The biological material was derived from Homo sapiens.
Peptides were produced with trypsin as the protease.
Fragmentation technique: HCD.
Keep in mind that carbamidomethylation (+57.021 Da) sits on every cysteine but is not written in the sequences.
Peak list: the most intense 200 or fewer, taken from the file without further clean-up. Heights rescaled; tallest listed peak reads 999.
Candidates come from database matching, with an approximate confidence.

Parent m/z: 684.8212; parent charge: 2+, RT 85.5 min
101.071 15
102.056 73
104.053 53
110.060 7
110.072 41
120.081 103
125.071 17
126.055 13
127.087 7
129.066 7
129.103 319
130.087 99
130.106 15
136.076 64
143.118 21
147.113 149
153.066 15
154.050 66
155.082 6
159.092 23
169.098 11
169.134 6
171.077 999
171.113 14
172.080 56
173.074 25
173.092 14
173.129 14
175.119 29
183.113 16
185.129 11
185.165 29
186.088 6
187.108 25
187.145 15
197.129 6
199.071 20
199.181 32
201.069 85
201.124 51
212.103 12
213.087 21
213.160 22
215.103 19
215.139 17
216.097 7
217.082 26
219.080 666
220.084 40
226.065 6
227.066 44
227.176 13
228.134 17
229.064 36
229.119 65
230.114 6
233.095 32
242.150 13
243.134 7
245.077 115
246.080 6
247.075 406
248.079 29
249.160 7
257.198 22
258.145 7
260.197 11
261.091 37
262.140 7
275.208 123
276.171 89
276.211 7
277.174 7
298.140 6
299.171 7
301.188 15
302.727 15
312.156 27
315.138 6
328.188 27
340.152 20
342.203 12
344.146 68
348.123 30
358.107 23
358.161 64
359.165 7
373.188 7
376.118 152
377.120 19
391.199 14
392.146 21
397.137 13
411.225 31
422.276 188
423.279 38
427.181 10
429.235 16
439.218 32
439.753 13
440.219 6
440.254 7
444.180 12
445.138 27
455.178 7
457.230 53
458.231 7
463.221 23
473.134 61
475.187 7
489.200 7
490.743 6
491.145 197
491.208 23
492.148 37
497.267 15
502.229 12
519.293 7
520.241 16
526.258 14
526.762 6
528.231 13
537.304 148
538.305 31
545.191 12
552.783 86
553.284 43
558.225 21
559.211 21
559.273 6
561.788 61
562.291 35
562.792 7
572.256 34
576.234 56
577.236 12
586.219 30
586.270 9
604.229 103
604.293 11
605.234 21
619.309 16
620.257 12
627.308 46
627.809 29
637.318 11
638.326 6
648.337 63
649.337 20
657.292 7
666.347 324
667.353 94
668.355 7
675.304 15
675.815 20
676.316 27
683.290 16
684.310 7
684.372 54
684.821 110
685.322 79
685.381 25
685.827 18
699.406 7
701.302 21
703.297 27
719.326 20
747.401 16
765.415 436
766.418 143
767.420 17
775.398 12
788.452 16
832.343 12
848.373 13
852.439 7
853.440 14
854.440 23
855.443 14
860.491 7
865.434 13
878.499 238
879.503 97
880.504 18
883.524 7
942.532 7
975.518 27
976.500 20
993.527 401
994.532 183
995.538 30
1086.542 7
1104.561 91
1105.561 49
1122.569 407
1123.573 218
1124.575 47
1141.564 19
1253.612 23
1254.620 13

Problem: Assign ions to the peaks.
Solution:
| m/z | ion |
|---|---|
| 102.056 | Imm-E |
| 104.053 | Imm-M |
| 120.081 | Imm-F |
| 129.103 | y1-H2O |
| 130.087 | y1-NH3 |
| 130.106 | y1-H2O isotope |
| 147.113 | y1 |
| 185.165 | internal LV-CO |
| 201.124 | internal DL-CO |
| 213.160 | internal LV |
| 217.082 | internal ED-CO |
| 219.080 | a2 |
| 220.084 | a2 isotope |
| 227.066 | internal ED-H2O |
| 229.064 | b2-H2O |
| 229.119 | internal DL |
| 233.095 | internal ME-CO |
| 245.077 | internal ED |
| 246.080 | internal ED isotope |
| 247.075 | b2 |
| 248.079 | b2 isotope |
| 257.198 | y2-H2O |
| 261.091 | internal ME |
| 275.208 | y2 |
| 276.171 | internal FK |
| 276.211 | y2 isotope |
| 277.174 | internal FK isotope |
| 328.188 | internal DLV |
| 340.152 | internal EDL-H2O |
| 342.203 | internal LVE |
| 344.146 | internal VED |
| 348.123 | a3 |
| 358.107 | b3-H2O |
| 358.161 | internal EDL |
| 359.165 | internal EDL isotope |
| 376.118 | b3 |
| 377.120 | b3 isotope |
| 391.199 | internal DFK |
| 392.146 | internal EDF |
| 422.276 | y3 |
| 423.279 | y3 isotope |
| 439.753 | y7 2+ |
| 440.254 | y7 2+ isotope |
| 457.230 | internal EDLV |
| 458.231 | internal EDLV isotope |
| 473.134 | b4-H2O |
| 489.200 | internal MEDL |
| 491.145 | b4 |
| 492.148 | b4 isotope |
| 497.267 | y8 2+ |
| 519.293 | y4-H2O |
| 520.241 | internal EDFK |
| 537.304 | y4 |
| 538.305 | y4 isotope |
| 552.783 | y9-H2O 2+ |
| 553.284 | y9-H2O 2+ isotope |
| 561.788 | y9 2+ |
| 562.291 | y9 2+ isotope |
| 562.792 | y9 2+ 2nd isotope |
| 576.234 | a5 |
| 577.236 | a5 isotope |
| 586.219 | b5-H2O |
| 604.229 | b5 |
| 605.234 | b5 isotope |
| 627.308 | y10 2+ |
| 627.809 | y10 2+ isotope |
| 648.337 | y5-H2O |
| 649.337 | y5-H2O isotope |
| 666.347 | y5 |
| 667.353 | y5 isotope |
| 668.355 | y5 2nd isotope |
| 675.304 | a6 |
| 675.815 | p-H2O 2+ |
| 676.316 | p-H2O 2+ isotope |
| 684.821 | p 2+ |
| 685.322 | p 2+ isotope |
| 685.827 | p 2+ 2nd isotope |
| 703.297 | b6 |
| 747.401 | y6-H2O |
| 765.415 | y6 |
| 766.418 | y6 isotope |
| 767.420 | y6 2nd isotope |
| 832.343 | b7 |
| 860.491 | y7-H2O |
| 878.499 | y7 |
| 879.503 | y7 isotope |
| 880.504 | y7 2nd isotope |
| 975.518 | y8-H2O |
| 976.500 | y8-NH3 |
| 993.527 | y8 |
| 994.532 | y8 isotope |
| 995.538 | y8 2nd isotope |
| 1104.561 | y9-H2O |
| 1105.561 | y9-H2O isotope |
| 1122.569 | y9 |
| 1123.573 | y9 isotope |
| 1124.575 | y9 2nd isotope |
| 1253.612 | y10 |
| 1254.620 | y10 isotope |

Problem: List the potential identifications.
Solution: N(+0.98)MEDLVEDFKK, probability 99%

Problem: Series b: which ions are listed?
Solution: b2, b3, b4, b5, b6 and b7.

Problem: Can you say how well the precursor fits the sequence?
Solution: Expected m/z 684.8212; deviation 0.0 ppm.

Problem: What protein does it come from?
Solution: Keratin, type II cytoskeletal 3 (KRT3, P12035), residues 278 to 288.

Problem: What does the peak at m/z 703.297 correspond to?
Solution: The annotation at m/z 703.297 is b6, which stands for the first 6 residues (NMEDLV), charge 1+.